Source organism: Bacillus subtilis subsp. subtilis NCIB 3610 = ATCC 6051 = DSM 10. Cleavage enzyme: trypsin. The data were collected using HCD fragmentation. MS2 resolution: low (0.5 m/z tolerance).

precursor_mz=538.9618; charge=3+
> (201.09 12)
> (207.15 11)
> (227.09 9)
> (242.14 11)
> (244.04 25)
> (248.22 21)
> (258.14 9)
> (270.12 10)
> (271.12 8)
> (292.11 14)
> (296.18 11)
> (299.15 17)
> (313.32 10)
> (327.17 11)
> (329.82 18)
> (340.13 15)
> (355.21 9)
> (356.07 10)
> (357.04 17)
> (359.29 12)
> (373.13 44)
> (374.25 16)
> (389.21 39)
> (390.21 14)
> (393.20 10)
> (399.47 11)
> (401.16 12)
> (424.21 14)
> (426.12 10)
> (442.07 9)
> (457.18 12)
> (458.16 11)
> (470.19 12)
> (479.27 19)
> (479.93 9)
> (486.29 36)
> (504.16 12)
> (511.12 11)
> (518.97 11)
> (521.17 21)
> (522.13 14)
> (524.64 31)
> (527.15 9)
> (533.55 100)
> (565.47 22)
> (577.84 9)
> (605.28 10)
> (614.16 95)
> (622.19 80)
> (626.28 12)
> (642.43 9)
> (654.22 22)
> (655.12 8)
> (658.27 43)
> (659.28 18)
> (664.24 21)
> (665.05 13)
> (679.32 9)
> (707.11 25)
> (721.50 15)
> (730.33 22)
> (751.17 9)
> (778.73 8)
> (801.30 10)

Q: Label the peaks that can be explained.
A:
389.21 y3 +TLR
504.16 y4 +D
658.27 y6 +PG
565.47 y10++
622.19 y11++ +L
679.32 y12++ +D
258.14 b2 +RT
373.13 b3 +D
486.29 b4 +L
292.11 b5++ +P
654.22 b6 +A
801.30 b7 +F
401.16 b7++
479.27 b8++ +R
614.16 b11++ +PGD
664.24 b12++ +T
270.12 y2-H2O
356.07 b3-NH3
390.21 y3 iso1
655.12 b6 iso1
659.28 y6 iso1

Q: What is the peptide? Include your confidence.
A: RTDLPAFRPGDTLR, very strong, 99%

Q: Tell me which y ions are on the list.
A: y3, y4, y6, y10, y11 and y12.

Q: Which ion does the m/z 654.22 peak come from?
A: Ion: b6. m/z: 654.22. Corresponds to the first 6 residues (RTDLPA), charge 1+.

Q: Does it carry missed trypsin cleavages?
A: The missed-cleavage count is 1, with no cut after R1.